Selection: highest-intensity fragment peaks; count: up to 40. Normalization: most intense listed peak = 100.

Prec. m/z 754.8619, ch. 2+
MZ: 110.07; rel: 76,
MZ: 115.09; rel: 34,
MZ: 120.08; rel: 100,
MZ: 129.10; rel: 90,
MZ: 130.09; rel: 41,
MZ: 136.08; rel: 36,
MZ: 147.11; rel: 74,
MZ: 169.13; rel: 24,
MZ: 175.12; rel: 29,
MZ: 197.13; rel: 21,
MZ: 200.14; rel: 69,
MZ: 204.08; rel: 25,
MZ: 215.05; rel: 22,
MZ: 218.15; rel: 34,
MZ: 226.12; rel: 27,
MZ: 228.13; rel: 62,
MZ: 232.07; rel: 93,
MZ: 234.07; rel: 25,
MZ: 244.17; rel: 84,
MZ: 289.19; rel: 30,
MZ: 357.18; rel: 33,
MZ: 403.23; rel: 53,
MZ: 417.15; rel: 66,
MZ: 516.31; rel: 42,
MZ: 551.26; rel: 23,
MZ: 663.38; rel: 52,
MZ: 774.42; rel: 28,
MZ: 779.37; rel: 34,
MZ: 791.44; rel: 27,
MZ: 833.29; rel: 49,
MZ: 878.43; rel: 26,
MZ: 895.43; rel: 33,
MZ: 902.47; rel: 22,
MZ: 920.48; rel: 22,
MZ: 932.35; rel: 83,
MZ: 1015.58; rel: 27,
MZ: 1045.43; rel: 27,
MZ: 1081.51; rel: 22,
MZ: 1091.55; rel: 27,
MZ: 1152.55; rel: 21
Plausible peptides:
  NLEAWGGLM(ox)GPGYK, probability 90%
Modified residues: oxidation on M9
Molecular formula: C68H101N17O20S
Monoisotopic mass: 1507.7130 Da
Explained intensity: 30%
Bonds covered: 5 of 13
Neutral mass: 1507.709 Da
Order not shown by the fragments: N1-L2, G6-Y13
Peak annotations:
- y1-H2O, 129.10
- y1-NH3, 130.09
- immonium Y, 136.08
- y1, 147.11
- a2, 200.14
- b2, 228.13
- b3, 357.18
- y8-CH4SO, 774.42
- y9, 895.43
- y10, 1081.51
- y11, 1152.55

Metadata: The enzyme used for digestion was trypsin. Instrument: Orbitrap Exploris 480, HCD.